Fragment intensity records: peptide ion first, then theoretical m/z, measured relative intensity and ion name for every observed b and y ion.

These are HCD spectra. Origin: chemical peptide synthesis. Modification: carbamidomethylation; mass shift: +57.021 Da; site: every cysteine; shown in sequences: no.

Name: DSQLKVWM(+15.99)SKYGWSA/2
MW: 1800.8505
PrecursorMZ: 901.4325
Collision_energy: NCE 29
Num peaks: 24
177.087 10 y2
203.066 6 b2
331.125 77 b3
363.166 13 y3
444.209 71 b4
572.304 16 b5
583.251 14 y5
671.372 100 b6
679.832 28 y11^2
691.842 19 b11^2
711.346 19 y6
720.353 10 b12^2
736.374 17 y12^2
798.378 30 y7
800.403 13 y13^2
813.393 17 b13^2
857.452 41 b7
945.413 12 y8
1004.487 14 b8
1091.519 7 b9
1131.493 52 y9
1219.614 10 b10
1230.561 25 y10
1358.656 12 y11

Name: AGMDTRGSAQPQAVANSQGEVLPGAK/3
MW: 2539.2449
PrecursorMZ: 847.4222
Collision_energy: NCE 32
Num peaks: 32
129.066 3 b2
147.113 3 y1
218.150 3 y2
275.171 7 y3
372.224 100 y4
485.308 19 y5
488.219 1 b10^2
536.746 8 b11^2
584.377 7 y6
600.775 21 b12^2
636.294 29 b13^2
685.828 4 b14^2
713.419 3 y7
721.346 2 b15^2
770.441 19 y8
776.336 2 b8
783.418 4 y16^2
821.884 1 b17^2
898.499 8 y9
975.431 37 b10
985.531 11 y10
1072.484 4 b11
1083.567 1 y22^2
1099.574 16 y11
1170.611 19 y12
1200.543 6 b12
1269.680 4 y13
1271.580 11 b13
1340.717 1 y14
1370.648 7 b14
1441.685 5 b15
1555.728 1 b16

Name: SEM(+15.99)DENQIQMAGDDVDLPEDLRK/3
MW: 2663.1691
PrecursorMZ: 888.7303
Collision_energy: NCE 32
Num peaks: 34
147.113 5 y1
217.082 18 b2
303.214 3 y2
364.117 7 b3
379.214 28 y6^2
416.298 35 y3
435.756 8 y7^2
479.144 8 b4
493.269 3 y8^2
531.325 10 y4
542.803 5 y9^2
608.187 7 b5
660.367 7 y5
686.341 10 y12^2
721.860 11 y13^2
722.230 4 b6
757.420 100 y6
787.380 11 y14^2
850.288 14 b7
851.409 8 y15^2
870.504 37 y7
907.951 11 y16^2
971.981 3 y17^2
985.531 36 y8
1029.002 8 y18^2
1084.600 10 y9
1093.523 3 y19^2
1151.037 6 y20^2
1199.627 9 y10
1224.554 3 y21^2
1314.654 6 y11
1371.675 22 y12
1442.712 14 y13
1573.753 7 y14

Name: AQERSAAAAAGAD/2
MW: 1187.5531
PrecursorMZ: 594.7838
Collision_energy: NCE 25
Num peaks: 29
134.045 7 y1
200.103 9 b2
205.082 15 y2
262.103 18 y3
329.146 1 b3
333.140 18 y4
357.680 1 b7^2
393.199 11 b8^2
404.178 8 y5
428.717 38 b9^2
464.236 32 b10^2
475.215 4 y6
485.247 1 b4
492.746 100 b11^2
528.265 19 b12^2
546.252 1 y7
559.265 1 y12^2
572.279 1 b5
617.289 1 y8
643.316 3 b6
704.321 1 y9
714.353 6 b7
785.390 14 b8
856.427 24 b9
860.422 1 y10
927.464 24 b10
984.486 14 b11
989.465 2 y11
1055.523 1 b12

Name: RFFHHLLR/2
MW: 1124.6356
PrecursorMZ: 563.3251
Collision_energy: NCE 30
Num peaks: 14
175.119 100 y1
288.203 8 y2
338.206 6 y5^2
363.185 38 b5^2
419.727 26 b6^2
476.269 10 b7^2
485.275 10 y7^2
538.346 8 y4
588.304 16 b4
725.363 15 b5
822.473 10 y6
838.447 15 b6
951.531 28 b7
969.542 23 y7

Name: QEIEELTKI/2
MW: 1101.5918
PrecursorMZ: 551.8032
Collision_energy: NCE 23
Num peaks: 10
132.102 61 y1
258.108 37 b2
260.197 71 y2
361.245 49 y3
423.253 26 y7^2
474.329 42 y4
486.256 71 b8^2
603.371 61 y5
732.414 100 y6
845.498 59 y7

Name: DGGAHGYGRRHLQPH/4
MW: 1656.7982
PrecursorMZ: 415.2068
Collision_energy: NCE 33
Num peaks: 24
156.077 44 y1
173.056 21 b2
230.077 12 b3
253.130 28 y2
301.114 1 b4
316.169 2 y5^2
334.190 1 y8^3
381.188 1 y3
388.544 3 y9^3
394.220 2 y6^2
407.551 53 y10^3
426.546 2 b12^3
438.173 2 b5
453.238 100 y11^3
476.917 24 y12^3
494.272 4 y4
495.924 47 y13^3
501.583 5 b14^3
514.931 80 y14^3
582.313 6 y9^2
610.823 52 y10^2
631.331 2 y5
679.353 11 y11^2
703.345 4 b13^2

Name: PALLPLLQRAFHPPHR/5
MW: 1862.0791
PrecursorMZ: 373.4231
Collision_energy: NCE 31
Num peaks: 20
169.097 91 b2
175.119 39 y1
205.119 14 y3^2
253.645 65 y4^2
282.181 100 b3
312.178 8 y2
322.175 3 y5^2
382.541 3 y9^3
395.265 43 b4
409.231 81 y3
420.235 27 y10^3
457.930 13 y11^3
490.281 4 y12^3
492.318 10 b5
506.283 86 y4
573.307 9 y9^2
589.349 2 y15^3
629.849 23 y10^2
643.342 4 y5
686.391 12 y11^2

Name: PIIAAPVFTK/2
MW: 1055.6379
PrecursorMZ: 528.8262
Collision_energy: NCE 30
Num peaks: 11
147.113 15 y1
211.144 80 b2
248.160 6 y2
324.228 18 b3
395.229 6 y3
466.302 6 b5
591.350 29 y5
662.387 24 y6
733.424 55 y7
846.508 100 y8
959.592 19 y9

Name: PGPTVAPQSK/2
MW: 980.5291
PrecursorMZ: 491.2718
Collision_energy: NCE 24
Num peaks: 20
147.113 3 y1
155.081 13 b2
234.145 6 y2
252.134 2 b3
353.182 5 b4
362.203 1 y3
365.708 1 y7^2
414.235 100 y8^2
442.745 11 y9^2
452.250 9 b5
459.256 22 y4
523.287 9 b6
530.293 29 y5
620.340 1 b7
629.362 16 y6
730.409 10 y7
748.399 3 b8
827.462 16 y8
835.431 2 b9
884.484 28 y9

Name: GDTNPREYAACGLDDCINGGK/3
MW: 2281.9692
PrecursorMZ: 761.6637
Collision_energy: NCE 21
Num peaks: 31
147.113 6 y1
173.056 6 b2
204.134 5 y2
261.156 20 y3
274.103 11 b3
375.199 23 y4
388.146 10 b4
467.207 6 b8^2
488.283 9 y5
496.229 10 y9^2
502.725 9 b9^2
524.740 12 y10^2
538.244 28 b10^2
604.755 51 y11^2
618.259 28 b11^2
640.274 14 y12^2
646.770 30 b12^2
648.313 10 y6
703.312 35 b13^2
763.340 57 y7
878.367 100 y8
933.406 9 b8
948.422 13 y17^2
991.451 15 y9
1004.443 24 b9
1005.444 24 y18^2
1048.473 57 y10
1075.480 41 b10
1208.503 15 y11
1279.541 8 y12
1292.532 9 b12

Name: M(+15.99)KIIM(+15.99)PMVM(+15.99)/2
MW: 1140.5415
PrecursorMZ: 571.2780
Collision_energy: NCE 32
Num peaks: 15
166.053 100 y1
265.122 30 y2
276.138 6 b2
325.174 15 b5^2
373.701 19 b6^2
389.222 9 b3
396.162 2 y3
439.221 1 b7^2
488.755 1 b8^2
493.215 21 y4
502.306 9 b4
640.250 3 y5
649.341 23 b5
877.434 6 b7
976.503 3 b8